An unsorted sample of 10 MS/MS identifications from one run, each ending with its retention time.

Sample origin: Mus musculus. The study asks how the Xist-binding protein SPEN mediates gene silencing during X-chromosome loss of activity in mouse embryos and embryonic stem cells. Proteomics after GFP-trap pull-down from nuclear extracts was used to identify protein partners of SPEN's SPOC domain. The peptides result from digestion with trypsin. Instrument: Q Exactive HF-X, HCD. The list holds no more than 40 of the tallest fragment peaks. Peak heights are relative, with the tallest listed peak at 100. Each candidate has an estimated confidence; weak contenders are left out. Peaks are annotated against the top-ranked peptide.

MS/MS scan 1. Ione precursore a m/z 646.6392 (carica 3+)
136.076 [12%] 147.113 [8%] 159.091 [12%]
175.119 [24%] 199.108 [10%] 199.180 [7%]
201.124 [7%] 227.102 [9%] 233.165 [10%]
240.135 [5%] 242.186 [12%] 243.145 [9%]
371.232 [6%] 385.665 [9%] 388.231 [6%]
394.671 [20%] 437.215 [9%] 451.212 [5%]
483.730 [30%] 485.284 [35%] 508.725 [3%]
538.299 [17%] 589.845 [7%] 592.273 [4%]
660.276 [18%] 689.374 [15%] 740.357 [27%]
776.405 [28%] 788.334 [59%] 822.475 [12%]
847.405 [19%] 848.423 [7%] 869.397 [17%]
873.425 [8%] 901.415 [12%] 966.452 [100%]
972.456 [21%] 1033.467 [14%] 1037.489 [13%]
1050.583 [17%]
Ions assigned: 175.119 [y1] | 538.299 [y4] | 740.357 [y6] | 869.397 [y7] | 966.452 [y8] | 483.730 [y8^2+] | 1037.489 [y9] | 660.276 [b5] | 788.334 [b6] | 394.671 [b6^2+] | 901.415 [b7] | 451.212 [b7^2+] | 972.456 [b8] | 385.665 [b6-H2O^2+] | 873.425 [a7] | 199.108 [internal PE-CO] | 201.124 [internal SL] | 227.102 [internal PE] | 136.076 [immonium Y]
Plausible peptides:
1. QERMDQIAPESDYSLR (99%)
Retention time: 47.9 min

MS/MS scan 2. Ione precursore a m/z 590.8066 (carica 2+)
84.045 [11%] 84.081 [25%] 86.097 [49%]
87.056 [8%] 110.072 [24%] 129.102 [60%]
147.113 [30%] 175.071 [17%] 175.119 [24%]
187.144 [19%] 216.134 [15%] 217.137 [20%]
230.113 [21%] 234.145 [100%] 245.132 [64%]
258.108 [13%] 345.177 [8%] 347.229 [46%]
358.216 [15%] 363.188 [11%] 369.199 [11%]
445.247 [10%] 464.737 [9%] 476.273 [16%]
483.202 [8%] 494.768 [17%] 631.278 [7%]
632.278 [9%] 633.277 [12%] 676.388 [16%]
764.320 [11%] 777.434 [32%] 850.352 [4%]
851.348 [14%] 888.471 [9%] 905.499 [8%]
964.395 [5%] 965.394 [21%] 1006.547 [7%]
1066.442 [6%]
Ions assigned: 147.113 [y1] | 234.145 [y2] | 363.188 [y3] | 476.273 [y4] | 676.388 [y6] | 777.434 [y7] | 905.499 [y8] | 1006.547 [y9] | 175.071 [b2] | 129.102 [y1-H2O] | 216.134 [y2-H2O] | 345.177 [y3-H2O] | 888.471 [y8-NH3] | 494.768 [y9-H2O^2+] | 258.108 [b3-H2O] | 230.113 [internal TQ] | 84.045 [immonium E-H2O] | 84.081 [immonium K-NH3] | 86.097 [immonium L/I]
Plausible peptides:
1. SSTQTTVLESK (99%)
Retention time: 26.7 min

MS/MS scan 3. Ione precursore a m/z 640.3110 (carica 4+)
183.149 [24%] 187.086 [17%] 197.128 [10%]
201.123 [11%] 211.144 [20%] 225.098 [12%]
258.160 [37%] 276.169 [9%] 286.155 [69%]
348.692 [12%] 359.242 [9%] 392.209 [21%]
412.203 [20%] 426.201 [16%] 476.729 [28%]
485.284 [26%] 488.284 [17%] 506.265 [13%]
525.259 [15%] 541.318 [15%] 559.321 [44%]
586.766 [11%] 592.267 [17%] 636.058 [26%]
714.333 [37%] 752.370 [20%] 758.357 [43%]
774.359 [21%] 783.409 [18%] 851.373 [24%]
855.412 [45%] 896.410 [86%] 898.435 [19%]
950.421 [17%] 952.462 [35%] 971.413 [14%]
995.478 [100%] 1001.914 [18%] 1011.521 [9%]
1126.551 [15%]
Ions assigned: 359.242 [y3] | 488.284 [y4] | 559.321 [y5] | 348.692 [y6^2+] | 783.409 [y7] | 392.209 [y7^2+] | 898.435 [y8] | 1011.521 [y9] | 506.265 [y9^2+] | 1126.551 [y10] | 714.333 [b7] | 426.201 [b8^2+] | 476.729 [b9^2+] | 586.766 [b11^2+] | 774.359 [b14^2+] | 541.318 [y5-H2O] | 636.058 [precursor-NH3^4+]
Plausible peptides:
1. NRTGPMGHTYGFIDLDSHAEALR (99%)
Retention time: 51.1 min

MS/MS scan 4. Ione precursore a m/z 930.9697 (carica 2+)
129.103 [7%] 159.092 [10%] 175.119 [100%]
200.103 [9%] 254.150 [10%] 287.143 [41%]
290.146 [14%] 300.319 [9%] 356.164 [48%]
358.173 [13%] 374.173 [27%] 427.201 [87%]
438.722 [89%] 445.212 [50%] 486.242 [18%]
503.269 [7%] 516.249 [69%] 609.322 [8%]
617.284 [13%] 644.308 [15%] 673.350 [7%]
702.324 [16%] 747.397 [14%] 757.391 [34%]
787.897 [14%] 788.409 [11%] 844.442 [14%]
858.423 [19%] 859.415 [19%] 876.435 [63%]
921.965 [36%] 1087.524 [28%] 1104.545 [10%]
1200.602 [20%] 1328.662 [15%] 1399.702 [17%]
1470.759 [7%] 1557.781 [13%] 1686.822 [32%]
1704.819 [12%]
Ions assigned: 175.119 [y1] | 290.146 [y2] | 503.269 [y4] | 747.397 [y6] | 876.435 [y7] | 1104.545 [y9] | 609.322 [y10^2+] | 673.350 [y11^2+] | 787.897 [y14^2+] | 844.442 [y15^2+] | 287.143 [b2] | 374.173 [b3] | 445.212 [b4] | 516.249 [b5] | 644.308 [b6] | 757.391 [b7] | 1686.822 [b15] | 486.242 [y4-NH3] | 617.284 [y5-NH3] | 858.423 [y7-H2O] | 859.415 [y7-NH3] | 1087.524 [y9-NH3] | 1200.602 [y10-NH3] | 1328.662 [y11-NH3] | 1399.702 [y12-NH3] | 1557.781 [y14-NH3] | 356.164 [b3-H2O] | 427.201 [b4-H2O] | 921.965 [precursor-H2O^2+] | 200.103 [internal AQ] | 358.173 [internal SAAQ]
Plausible peptides:
1. [Acetyl]-MISAAQLLDELMGRDR (99%)
Retention time: 106.1 min

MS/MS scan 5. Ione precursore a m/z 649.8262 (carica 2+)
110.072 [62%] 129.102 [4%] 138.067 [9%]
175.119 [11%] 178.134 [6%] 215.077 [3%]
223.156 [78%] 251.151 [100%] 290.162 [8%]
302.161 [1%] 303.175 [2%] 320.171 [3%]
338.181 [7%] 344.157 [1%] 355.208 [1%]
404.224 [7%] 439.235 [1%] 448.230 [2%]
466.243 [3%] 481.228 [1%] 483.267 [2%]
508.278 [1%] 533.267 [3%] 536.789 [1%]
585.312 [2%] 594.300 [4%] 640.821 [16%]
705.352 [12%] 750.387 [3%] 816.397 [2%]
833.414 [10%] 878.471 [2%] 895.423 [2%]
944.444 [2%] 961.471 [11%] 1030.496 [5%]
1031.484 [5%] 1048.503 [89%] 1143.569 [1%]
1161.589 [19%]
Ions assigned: 175.119 [y1] | 303.175 [y2] | 404.224 [y3] | 533.267 [y4] | 705.352 [y6] | 833.414 [y7] | 961.471 [y8] | 1048.503 [y9] | 1161.589 [y10] | 251.151 [b2] | 338.181 [b3] | 466.243 [b4] | 594.300 [b5] | 895.423 [b8] | 944.444 [y8-NH3] | 1030.496 [y9-H2O] | 1031.484 [y9-NH3] | 1143.569 [y10-H2O] | 320.171 [b3-H2O] | 448.230 [b4-H2O] | 223.156 [a2] | 640.821 [precursor-H2O^2+] | 344.157 [internal SQQ] | 110.072 [immonium H]
Plausible peptides:
1. HLSQQATETQR (99%)
Retention time: 17.7 min

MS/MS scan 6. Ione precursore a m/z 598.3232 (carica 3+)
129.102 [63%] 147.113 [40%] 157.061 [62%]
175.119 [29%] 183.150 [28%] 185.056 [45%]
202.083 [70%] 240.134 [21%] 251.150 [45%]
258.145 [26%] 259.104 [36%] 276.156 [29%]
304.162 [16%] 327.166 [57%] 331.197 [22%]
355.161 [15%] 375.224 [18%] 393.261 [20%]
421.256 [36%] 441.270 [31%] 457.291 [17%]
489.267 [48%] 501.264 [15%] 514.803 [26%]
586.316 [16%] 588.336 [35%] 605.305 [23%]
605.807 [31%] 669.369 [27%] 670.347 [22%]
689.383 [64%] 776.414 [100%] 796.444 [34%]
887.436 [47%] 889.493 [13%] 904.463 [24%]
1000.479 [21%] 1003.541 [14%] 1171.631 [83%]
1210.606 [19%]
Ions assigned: 147.113 [y1] | 276.156 [y2] | 375.224 [y3] | 489.267 [y4] | 588.336 [y5] | 689.383 [y6] | 776.414 [y7] | 889.493 [y8] | 1003.541 [y9] | 1171.631 [y11] | 586.316 [y11^2+] | 796.444 [y15^2+] | 202.083 [b2] | 259.104 [b3] | 904.463 [b9] | 129.102 [y1-H2O] | 258.145 [y2-H2O] | 185.056 [b2-NH3] | 355.161 [b4-NH3] | 605.305 [b6-NH3] | 887.436 [b9-NH3] | 251.150 [internal IH] | 421.256 [internal GLIH]
Plausible peptides:
1. SNGLIHPANISTVNVEK (99%)
Retention time: 44.5 min

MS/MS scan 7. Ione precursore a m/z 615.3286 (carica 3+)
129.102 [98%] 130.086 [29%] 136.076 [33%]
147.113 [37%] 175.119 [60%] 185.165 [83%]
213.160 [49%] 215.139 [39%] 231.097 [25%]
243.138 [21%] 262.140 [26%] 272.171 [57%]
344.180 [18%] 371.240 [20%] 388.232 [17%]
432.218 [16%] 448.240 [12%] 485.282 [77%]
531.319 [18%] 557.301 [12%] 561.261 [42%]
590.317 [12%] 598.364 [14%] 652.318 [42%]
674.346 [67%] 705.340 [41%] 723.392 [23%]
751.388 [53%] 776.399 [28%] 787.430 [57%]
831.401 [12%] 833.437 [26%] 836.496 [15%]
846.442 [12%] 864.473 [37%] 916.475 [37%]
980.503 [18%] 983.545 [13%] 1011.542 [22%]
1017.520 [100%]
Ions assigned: 147.113 [y1] | 262.140 [y2] | 448.240 [y4] | 590.317 [y6] | 705.340 [y7] | 833.437 [y8] | 980.503 [y9] | 652.318 [b6] | 751.388 [b7] | 864.473 [b8] | 1011.542 [b9] | 129.102 [y1-H2O] | 130.086 [y1-NH3] | 344.180 [y3-NH3] | 723.392 [a7] | 983.545 [a9]
Plausible peptides:
1. SRGFGFVLFKDAASVDK (99%)
Likely also present: VLTELLEQER (2+), giving 175.119 [y1] | 213.160 [b2] | 432.218 [y3] | 561.261 [y4] | 674.346 [y5] | 787.430 [y6] | 916.475 [y7] | 1017.520 [y8]
Retention time: 58.6 min

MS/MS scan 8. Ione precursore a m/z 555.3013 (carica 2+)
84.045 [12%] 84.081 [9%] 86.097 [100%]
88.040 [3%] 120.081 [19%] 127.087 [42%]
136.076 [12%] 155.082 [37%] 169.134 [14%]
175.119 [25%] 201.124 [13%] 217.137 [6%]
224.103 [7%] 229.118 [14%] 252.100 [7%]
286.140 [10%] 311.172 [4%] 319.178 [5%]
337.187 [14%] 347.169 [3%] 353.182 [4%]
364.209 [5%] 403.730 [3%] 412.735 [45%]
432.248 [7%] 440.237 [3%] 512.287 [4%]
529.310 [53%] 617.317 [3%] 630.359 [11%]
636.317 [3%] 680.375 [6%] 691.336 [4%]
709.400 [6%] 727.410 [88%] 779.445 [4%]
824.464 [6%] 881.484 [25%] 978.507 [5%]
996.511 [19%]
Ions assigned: 175.119 [y1] | 529.310 [y5] | 630.359 [y6] | 727.410 [y7] | 364.209 [y7^2+] | 824.464 [y8] | 412.735 [y8^2+] | 881.484 [y9] | 996.511 [y10] | 229.118 [b2] | 286.140 [b3] | 512.287 [y5-NH3] | 709.400 [y7-H2O] | 403.730 [y8-H2O^2+] | 978.507 [y10-H2O] | 201.124 [a2] | 127.087 [internal GP-CO] | 155.082 [internal GP] | 353.182 [internal GPPT] | 86.097 [immonium L/I] | 88.040 [immonium D]
Plausible peptides:
1. IDGPPTPGSLR (99%)
Retention time: 43.2 min

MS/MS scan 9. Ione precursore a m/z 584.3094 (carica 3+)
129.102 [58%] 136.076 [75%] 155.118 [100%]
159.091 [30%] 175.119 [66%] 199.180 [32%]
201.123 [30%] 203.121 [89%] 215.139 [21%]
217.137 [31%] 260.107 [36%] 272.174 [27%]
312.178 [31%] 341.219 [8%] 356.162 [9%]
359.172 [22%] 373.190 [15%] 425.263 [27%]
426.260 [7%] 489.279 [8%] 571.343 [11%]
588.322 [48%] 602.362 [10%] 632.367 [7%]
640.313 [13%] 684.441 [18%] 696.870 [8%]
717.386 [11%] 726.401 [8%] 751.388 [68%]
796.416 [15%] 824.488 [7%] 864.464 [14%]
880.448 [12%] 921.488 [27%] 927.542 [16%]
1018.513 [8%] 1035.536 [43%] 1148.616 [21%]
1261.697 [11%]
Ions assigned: 175.119 [y1] | 312.178 [y2] | 425.263 [y3] | 588.322 [y4] | 751.388 [y5] | 864.464 [y6] | 921.488 [y7] | 1035.536 [y8] | 1148.616 [y9] | 1261.697 [y10] | 696.870 [y11^2+] | 359.172 [b3] | 1018.513 [y8-NH3] | 203.121 [a2] | 260.107 [internal MQ] | 341.219 [internal LLN] | 373.190 [internal QML] | 136.076 [immonium Y]
Plausible peptides:
1. VMQMLLNGLYYIHR (99%)
Retention time: 75.6 min

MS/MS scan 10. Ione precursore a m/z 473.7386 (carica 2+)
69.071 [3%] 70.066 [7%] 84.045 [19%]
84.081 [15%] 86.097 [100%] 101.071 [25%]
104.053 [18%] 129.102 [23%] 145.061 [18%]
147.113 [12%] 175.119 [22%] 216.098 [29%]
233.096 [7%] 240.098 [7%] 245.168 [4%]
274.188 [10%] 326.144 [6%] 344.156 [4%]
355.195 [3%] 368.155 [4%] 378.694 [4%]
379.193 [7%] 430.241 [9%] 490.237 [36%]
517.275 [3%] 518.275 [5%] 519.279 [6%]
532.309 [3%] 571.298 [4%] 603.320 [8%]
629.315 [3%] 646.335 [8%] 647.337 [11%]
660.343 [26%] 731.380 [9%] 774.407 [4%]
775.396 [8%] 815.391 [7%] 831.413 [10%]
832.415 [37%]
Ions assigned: 175.119 [y1] | 490.237 [y6] | 603.320 [y7] | 660.343 [y8] | 731.380 [y9] | 145.061 [b2] | 216.098 [b3] | 344.156 [b5] | 326.144 [b5-H2O] | 86.097 [immonium L/I]
Plausible peptides:
1. SGAAGLGGGGSR (99%)
Retention time: 20.2 min